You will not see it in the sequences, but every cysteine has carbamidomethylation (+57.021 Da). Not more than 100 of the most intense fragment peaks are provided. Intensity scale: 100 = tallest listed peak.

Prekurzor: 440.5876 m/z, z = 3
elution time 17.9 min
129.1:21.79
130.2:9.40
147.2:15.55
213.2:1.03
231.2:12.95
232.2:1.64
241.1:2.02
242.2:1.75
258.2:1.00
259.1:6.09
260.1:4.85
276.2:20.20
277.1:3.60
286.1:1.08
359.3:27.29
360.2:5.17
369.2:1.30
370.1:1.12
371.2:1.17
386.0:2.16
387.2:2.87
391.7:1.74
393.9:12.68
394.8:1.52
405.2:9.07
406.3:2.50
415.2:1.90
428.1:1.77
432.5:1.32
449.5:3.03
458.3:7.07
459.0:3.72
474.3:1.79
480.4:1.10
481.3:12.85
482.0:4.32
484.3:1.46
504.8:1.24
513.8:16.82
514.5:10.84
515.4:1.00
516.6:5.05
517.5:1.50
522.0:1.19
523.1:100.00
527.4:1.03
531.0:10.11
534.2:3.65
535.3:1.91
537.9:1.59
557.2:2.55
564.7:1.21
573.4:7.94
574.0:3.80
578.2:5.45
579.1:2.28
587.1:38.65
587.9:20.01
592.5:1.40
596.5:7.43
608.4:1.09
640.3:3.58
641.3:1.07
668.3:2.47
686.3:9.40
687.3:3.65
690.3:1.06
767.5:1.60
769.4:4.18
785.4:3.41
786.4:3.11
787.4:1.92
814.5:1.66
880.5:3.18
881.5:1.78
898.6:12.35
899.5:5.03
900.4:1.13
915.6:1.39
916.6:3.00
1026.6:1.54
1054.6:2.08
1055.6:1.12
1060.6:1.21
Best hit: QFEERLRTLK (99%)
Molecular formula: C58H98N18O17
Share of listed intensity explained: 52%
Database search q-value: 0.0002
Taxon: Homo sapiens
Measured neutral mass: 1318.741 Da
Order taken from the database: R5-T8
Interpreted peaks:
523.1 y8++
587.1 b9++
129.1 y1-H2O+
276.2 b2+
513.8 y8-H2O++
147.2 y1+
898.6 y7-NH3+
531.0 b8++
405.2 b3+
596.5 y9++
458.3 y7++
899.5 y7-NH3+ iso1
534.2 b4+
785.4 b6-H2O+
387.2 b3-H2O+
406.3 b3+ iso1

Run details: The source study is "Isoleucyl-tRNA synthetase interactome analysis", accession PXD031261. Sample origin: Homo sapiens. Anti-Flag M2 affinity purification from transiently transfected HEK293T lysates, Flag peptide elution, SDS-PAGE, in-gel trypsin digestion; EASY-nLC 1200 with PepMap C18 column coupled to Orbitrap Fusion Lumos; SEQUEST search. Conditions of this sample: strain: HEK293T; material: cells; extract: anti-Flag affinity purification eluate, in-gel tryptic digest. Enzyme: trypsin. Spectra from Orbitrap Fusion Lumos, fragmentation method CID. Fragment tolerance: 0.5 m/z.